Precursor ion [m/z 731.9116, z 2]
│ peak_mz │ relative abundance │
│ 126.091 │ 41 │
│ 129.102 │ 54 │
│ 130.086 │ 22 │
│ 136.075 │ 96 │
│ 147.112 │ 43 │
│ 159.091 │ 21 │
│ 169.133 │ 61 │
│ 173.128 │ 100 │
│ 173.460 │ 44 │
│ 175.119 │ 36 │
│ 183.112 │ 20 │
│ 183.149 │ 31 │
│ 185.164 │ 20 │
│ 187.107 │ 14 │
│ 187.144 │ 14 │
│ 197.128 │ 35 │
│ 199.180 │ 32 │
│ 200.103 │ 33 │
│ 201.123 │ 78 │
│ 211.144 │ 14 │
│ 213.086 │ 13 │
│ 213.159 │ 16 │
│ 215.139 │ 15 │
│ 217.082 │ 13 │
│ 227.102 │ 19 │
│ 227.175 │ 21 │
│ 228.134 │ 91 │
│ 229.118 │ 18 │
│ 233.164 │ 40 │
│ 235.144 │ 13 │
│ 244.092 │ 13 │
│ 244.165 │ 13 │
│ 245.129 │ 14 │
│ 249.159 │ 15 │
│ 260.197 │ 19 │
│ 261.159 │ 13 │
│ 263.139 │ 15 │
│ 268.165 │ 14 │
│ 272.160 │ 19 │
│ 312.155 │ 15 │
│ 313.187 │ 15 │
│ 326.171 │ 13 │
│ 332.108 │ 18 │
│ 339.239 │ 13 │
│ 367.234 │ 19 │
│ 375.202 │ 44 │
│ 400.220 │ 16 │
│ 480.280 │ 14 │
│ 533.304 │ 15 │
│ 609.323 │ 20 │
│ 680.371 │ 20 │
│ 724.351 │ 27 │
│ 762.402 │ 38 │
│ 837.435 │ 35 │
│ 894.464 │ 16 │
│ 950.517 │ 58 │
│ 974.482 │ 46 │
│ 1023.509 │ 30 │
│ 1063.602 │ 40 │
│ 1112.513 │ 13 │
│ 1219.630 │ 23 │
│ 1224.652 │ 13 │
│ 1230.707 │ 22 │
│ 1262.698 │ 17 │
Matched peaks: 147.112: y(1) +K | 260.197: y(2) +I | 480.280: y(4) +GY | 609.323: y(5) +E | 724.351: y(6) +D | 837.435: y(7) +L | 950.517: y(8) +L | 1063.602: y(9) +I | 1262.698: y(11) +AQ | 201.123: b(2) +SI | 272.160: b(3) +A | 400.220: b(4) +Q | 129.102: y(1)-H2O | 130.086: y(1)-NH3 | 183.112: b(2)-H2O | 173.128: a(2) | 244.165: a(3) | 313.187: int IAQ | 136.075: imm Y
Sequence: SIAQILLDEGYIK (0.99)
Backbone bonds with an ion: 10 of 12
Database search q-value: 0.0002
Neutral mass: 1461.809 Da
Order not fixed by the main ion series: S1-I2, G10-Y11

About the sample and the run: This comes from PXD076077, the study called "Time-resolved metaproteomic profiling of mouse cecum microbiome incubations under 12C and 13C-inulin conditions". Protein cleavage by trypsin. These are HCD spectra acquired on Orbitrap Fusion.